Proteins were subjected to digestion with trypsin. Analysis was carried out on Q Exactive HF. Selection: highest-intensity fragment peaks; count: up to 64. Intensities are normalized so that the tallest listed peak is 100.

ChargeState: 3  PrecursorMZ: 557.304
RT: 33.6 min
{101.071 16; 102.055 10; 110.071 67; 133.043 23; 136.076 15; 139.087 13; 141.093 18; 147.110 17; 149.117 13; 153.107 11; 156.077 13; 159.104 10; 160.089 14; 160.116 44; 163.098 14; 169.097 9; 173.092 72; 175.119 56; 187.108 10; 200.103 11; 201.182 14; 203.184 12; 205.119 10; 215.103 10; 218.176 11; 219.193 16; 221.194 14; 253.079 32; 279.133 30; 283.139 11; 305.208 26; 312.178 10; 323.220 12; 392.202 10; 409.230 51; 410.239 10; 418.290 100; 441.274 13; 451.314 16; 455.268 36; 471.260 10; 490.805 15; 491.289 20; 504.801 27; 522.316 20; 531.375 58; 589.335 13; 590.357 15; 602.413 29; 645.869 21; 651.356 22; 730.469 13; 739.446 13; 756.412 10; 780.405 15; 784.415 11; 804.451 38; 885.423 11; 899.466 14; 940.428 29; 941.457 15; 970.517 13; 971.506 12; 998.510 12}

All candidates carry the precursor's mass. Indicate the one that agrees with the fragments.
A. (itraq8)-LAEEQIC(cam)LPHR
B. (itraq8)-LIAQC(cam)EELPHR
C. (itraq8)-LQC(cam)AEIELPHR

B, i.e. (itraq8)-LIAQC(cam)EELPHR. b and y ions matched: 6 for A, 12 for B and 7 for C.

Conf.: 99%
Annotated peaks:
101.071 immonium Q
102.055 immonium E
110.071 immonium H
133.043 immonium C(cam)
175.119 y1
205.119 y3 2+
312.178 y2
392.202 y3-NH3
409.230 y3
418.290 b1
522.316 y4
531.375 b2
602.413 b3
651.356 y5
730.469 b4
780.405 y6
940.428 y7